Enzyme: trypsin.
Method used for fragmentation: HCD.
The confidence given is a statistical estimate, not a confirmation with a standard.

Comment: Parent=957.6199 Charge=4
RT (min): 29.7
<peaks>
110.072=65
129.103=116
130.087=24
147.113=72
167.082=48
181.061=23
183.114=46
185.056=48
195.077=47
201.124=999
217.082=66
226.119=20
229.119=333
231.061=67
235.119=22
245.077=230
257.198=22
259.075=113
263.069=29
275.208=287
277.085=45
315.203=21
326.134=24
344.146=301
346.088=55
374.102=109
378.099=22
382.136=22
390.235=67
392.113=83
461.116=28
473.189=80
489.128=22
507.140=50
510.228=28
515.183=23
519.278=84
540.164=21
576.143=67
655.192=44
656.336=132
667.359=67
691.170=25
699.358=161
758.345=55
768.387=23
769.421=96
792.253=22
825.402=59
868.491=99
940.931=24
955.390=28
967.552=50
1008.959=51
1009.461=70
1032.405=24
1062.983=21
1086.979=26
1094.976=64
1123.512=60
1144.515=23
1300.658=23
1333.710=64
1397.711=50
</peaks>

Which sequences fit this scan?
DLDEM[Oxidation]DDDDDDDDVGDHDDDHPGM[Oxidation]EVVLHEDKK (99%)

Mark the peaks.
110.072 (imm. H) | 129.103 (y(1)-H2O) | 130.087 (y(1)-NH3) | 147.113 (y(1)) | 201.124 (a(2)) | 217.082 (internal DE-CO) | 229.119 (b(2)) | 231.061 (internal DD) | 235.119 (internal HP) | 245.077 (internal DE) | 257.198 (y(2)-H2O) | 259.075 (internal EM[Oxidation]-H2O) | 263.069 (internal M[Oxidation]D) | 275.208 (y(2)) | 277.085 (internal EM[Oxidation]) | 326.134 (b(3)-H2O) | 344.146 (b(3)) | 346.088 (internal DDD) | 374.102 (internal DEM[Oxidation]-H2O) | 378.099 (internal M[Oxidation]DD) | 382.136 (internal HED) | 390.235 (y(3)) | 392.113 (internal DEM[Oxidation]) | 461.116 (internal DDDD) | 473.189 (b(4)) | 507.140 (internal DEM[Oxidation]D) | 510.228 (internal HEDK) | 519.278 (y(4)) | 656.336 (y(5)) | 667.359 (y(12)-CH4SO++) | 699.358 (y(12)++) | 769.421 (y(6)) | 825.402 (y(14)++) | 868.491 (y(7)) | 967.552 (y(8)) | 1008.959 (y(17)++) | 1009.461 (y(17)++ isotope) | 1062.983 (y(19)-CH4SO++) | 1094.976 (y(19)++) | 1144.515 (y(20)++) | 1300.658 (y(11)) | 1333.710 (y(12)-CH4SO) | 1397.711 (y(12))

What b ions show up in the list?
b2, b3 and b4.

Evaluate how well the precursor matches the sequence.
We calculate m/z 957.6195, so the error is +0.4 ppm.

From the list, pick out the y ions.
y1, y2, y3, y4, y5, y6, y7, y8, y11, y12, y14, y17, y19 and y20.